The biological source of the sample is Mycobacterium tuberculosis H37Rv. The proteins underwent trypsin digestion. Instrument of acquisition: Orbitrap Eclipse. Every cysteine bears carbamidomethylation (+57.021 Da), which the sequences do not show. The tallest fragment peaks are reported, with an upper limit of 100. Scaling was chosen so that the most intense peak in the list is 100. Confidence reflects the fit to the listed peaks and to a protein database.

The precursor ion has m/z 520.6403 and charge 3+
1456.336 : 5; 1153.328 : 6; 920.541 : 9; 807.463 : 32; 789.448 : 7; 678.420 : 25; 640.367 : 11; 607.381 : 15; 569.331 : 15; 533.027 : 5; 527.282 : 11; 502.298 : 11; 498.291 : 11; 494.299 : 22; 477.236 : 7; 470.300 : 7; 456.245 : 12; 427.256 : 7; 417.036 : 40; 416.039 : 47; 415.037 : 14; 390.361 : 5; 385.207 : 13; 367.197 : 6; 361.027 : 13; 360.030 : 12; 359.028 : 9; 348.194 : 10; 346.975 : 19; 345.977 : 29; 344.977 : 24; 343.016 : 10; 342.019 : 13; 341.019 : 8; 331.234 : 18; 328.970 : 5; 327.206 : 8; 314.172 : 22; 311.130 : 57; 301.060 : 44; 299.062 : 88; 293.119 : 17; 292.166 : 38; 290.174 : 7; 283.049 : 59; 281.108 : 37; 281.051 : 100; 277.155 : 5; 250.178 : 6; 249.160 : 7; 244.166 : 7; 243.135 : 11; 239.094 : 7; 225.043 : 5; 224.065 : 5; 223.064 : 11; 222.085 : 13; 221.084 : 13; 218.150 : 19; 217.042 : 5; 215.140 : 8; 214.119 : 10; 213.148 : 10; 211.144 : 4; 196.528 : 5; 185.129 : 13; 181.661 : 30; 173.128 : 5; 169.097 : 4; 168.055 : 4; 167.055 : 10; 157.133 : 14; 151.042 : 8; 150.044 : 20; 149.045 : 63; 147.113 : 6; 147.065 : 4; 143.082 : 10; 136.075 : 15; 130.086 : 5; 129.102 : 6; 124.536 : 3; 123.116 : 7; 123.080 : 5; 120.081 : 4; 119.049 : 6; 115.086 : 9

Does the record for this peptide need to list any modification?
No.

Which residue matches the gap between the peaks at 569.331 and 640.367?
For a gap of 71.036, the match is alanine (A), with residue mass 71.037.

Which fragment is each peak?
147.113 -> y1+, 218.150 -> y2+, 331.234 -> y3+, 494.299 -> y4+, 607.381 -> y5+, 678.420 -> y6+, 807.463 -> y7+, 920.541 -> y8+, 143.082 -> b2+, 214.119 -> b3+, 327.206 -> b4+, 456.245 -> b5+, 569.331 -> b6+, 640.367 -> b7+, 129.102 -> y1-H2O+, 130.086 -> y1-NH3+, 789.448 -> y7-H2O+, 115.086 -> a2+, 136.075 -> immonium Y

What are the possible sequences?
AAALELALEALYLAK (99%)

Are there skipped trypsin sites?
None were missed.

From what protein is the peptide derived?
Possible magnesium chelatase (Rv0958, P71552), residues 431 to 445.

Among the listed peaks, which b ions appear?
b2, b3, b4, b5, b6 and b7.

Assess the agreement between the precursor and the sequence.
By calculation the m/z is 520.6396, which means an error of +1.3 ppm.